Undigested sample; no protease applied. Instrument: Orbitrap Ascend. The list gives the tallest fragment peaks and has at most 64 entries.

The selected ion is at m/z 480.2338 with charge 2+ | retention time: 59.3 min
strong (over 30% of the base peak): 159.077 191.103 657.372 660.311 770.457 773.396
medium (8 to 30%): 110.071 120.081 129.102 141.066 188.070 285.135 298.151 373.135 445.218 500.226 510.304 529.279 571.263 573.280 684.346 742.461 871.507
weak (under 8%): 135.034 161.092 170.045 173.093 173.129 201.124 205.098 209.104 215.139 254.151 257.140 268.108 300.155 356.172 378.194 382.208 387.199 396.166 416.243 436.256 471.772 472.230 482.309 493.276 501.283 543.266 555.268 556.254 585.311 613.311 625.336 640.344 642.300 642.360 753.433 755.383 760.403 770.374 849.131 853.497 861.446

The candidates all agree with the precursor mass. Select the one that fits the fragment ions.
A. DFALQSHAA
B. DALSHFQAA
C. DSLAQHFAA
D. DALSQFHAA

D fits best.

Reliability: 99%
Assignments:
- Imm-H, 110.071
- Imm-F, 120.081
- a2, 159.077
- y2, 161.092
- y3, 298.151
- b3, 300.155
- int FHA, 356.172
- y7-18(2+), 378.194
- y7(2+), 387.199
- y4, 445.218
- int SQFH, 500.226
- y5-17, 556.254
- y5, 573.280
- y6-18, 642.300
- y6, 660.311
- y7-18, 755.383
- y7, 773.396
Probable second peptide in the scan: KPANVFITA (2+), giving y2 191.103, b5 510.304, b6 657.372, b7 770.457, b8 871.507